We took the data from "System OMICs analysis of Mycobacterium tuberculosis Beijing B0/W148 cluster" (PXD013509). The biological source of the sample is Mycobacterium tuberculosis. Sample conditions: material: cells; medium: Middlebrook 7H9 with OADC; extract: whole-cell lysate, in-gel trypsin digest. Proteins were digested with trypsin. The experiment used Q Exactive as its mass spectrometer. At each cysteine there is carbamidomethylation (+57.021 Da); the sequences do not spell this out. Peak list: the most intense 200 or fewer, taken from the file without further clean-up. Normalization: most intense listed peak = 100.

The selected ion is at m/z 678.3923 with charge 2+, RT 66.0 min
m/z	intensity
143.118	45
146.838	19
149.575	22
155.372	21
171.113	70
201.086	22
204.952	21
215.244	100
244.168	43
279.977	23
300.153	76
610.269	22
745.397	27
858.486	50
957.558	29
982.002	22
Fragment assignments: y2 +PK at 244.168, y7 at 745.397, y8 +L at 858.486, y9 +V at 957.558, b2 +VA at 171.113, b3 +E at 300.153, a2 at 143.118, internal AE at 201.086
Potential peptides:
  VAEVVLETLGTPK 99%
PTMs: none; Molecular formula: C61H106N14O20; Bond coverage: 6 of 12; Taxon: Mycobacterium tuberculosis; Stretches of unproven order: V1-A2, E7-T11, P12-K13